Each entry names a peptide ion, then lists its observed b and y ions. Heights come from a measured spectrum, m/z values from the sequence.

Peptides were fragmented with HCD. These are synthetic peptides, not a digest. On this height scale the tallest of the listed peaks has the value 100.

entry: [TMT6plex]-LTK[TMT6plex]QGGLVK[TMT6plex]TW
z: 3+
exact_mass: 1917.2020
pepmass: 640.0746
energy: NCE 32
                   m/z  RelativeIntensity (%)                    ion
--------------------------------------------------------------------
                343.25                     24                    b1+
                401.28                     21                   b3++
                444.30                     16                    b2+
                465.31                     34                   b4++
                493.82                     13                   b5++
                522.33                     21                   b6++
                578.88                     41                   b7++
                628.41                     51                   b8++
                663.40                     44                    y3+
                737.96                     25                   y9++
                762.47                     27                    y4+
                788.48                    100                  y10++
                807.04                      9                   b9++
                875.56                     15                    y5+
                929.62                      8                    b4+
                932.58                     20                    y6+
                989.60                     39                    y7+
               1117.66                     16                    y8+
               1255.81                     18                    b8+

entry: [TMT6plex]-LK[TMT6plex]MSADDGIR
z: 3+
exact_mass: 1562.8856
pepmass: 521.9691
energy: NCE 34
                   m/z  RelativeIntensity (%)                    ion
--------------------------------------------------------------------
                175.12                     29                    y1+
                288.20                      3                    y2+
                343.25                      5                    b1+
                345.22                     77                    y3+
                350.76                      8                   b2++
                416.28                      8                   b3++
                459.80                      7                   b4++
                460.25                     34                    y4+
                495.31                      5                   b5++
                552.83                     60                   b6++
                575.28                      1                    y5+
                610.34                    100                   b7++
                611.33                     20                   y9++
                638.85                     51                   b8++
                646.32                      2                    y6+
                695.39                     18                   b9++
                733.35                      4                    y7+
                864.39                      3                    y8+

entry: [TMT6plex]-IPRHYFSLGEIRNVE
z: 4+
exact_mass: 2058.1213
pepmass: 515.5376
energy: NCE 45
                   m/z  RelativeIntensity (%)                    ion
--------------------------------------------------------------------
                148.06                     70                    y1+
                298.71                     42                   b3++
                343.25                    100                    b1+
                367.24                     70                   b4++
                377.55                      9                  b7+++
                448.77                     90                   b5++
                517.27                     43                    y4+
                522.30                     69                   b6++
                565.82                     78                   b7++
                566.99                     44                 b12+++
                596.41                     23                    b3+
                605.01                     28                 b13+++
                622.36                     10                   b8++
                630.36                     75                    y5+
                650.87                     31                   b9++
                715.39                     51                  b10++
                759.40                     20                    y6+
                771.94                      8                  b11++
                816.42                     65                    y7+
                929.51                      7                    y8+